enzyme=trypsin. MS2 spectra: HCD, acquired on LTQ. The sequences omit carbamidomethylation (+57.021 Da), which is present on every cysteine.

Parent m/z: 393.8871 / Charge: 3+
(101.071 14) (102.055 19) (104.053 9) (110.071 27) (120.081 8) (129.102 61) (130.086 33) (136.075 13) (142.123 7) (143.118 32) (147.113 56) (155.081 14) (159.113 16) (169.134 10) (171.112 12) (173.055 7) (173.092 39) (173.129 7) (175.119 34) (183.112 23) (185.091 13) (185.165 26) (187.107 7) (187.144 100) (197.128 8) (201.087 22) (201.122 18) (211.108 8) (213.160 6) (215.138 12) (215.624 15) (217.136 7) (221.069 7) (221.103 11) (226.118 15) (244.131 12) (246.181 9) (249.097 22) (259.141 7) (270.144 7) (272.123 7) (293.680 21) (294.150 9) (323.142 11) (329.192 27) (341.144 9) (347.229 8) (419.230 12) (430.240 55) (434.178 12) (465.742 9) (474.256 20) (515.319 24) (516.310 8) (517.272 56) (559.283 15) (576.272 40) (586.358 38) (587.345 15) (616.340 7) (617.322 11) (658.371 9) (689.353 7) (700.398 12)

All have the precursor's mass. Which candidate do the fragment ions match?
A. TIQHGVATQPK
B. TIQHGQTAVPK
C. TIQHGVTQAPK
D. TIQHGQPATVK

Option D. Ion matches (b and y): 5 for A, 6 for B, 5 for C and 8 for D.

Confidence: 0.99
Peak identities: a2 (187.144); y1-18 (129.102); y1 (147.113); b10^2 (517.272); y1-17 (130.086); H immonium (110.071); y5 (515.319); y9-18^2 (474.256); y4-17^2 (201.122); Q immonium (101.071); b2 (215.138); y8^2 (419.230); y7 (700.398); y2 (246.181); y3 (347.229); b2-18 (197.128); internal PAT (270.144)